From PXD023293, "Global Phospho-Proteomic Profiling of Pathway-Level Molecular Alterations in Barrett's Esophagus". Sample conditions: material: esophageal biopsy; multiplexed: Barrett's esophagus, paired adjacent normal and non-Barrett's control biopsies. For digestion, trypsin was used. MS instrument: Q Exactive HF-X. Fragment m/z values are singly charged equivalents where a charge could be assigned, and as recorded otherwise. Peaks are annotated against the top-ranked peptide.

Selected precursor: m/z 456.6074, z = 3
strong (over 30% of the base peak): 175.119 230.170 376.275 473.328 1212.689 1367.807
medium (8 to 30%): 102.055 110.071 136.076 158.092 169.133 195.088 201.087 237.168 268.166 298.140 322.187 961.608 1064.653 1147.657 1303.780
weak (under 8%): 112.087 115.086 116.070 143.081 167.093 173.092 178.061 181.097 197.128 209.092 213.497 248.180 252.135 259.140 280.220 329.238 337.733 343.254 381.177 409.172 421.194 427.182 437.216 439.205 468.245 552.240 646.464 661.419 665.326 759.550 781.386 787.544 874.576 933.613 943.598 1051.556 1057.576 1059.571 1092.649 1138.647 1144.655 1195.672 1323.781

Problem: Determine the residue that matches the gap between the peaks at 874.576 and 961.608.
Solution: The spacing comes out at 87.032. That corresponds to serine (S), residue mass 87.032.

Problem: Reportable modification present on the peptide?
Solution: Affirmative: a TMT 6/10/11-plex tag on the N-terminus and a TMT 6/10/11-plex tag on K1.

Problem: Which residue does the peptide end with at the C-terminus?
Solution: R (arginine).

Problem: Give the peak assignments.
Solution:
112.087,imm R-NH3
158.092,y1-NH3
175.119,y1
230.170,cleaved tag
259.140,y2-NH3
337.733,b2++
646.464,a2
759.550,a3
781.386,y7
787.544,b3
874.576,b4
933.613,a5
943.598,b5-H2O
961.608,b5
1064.653,a6
1092.649,b6
1367.807,precursor

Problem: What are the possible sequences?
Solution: [TMT6plex]-K[TMT6plex]SLSSMTR
Posterior probability: 99%
Alternatives: -

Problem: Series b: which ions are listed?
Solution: b2, b3, b4, b5 and b6.

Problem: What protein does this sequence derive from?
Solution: Coagulation factor XII (F12, P00748), residues 365 to 372.

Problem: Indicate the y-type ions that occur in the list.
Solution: y1 and y7.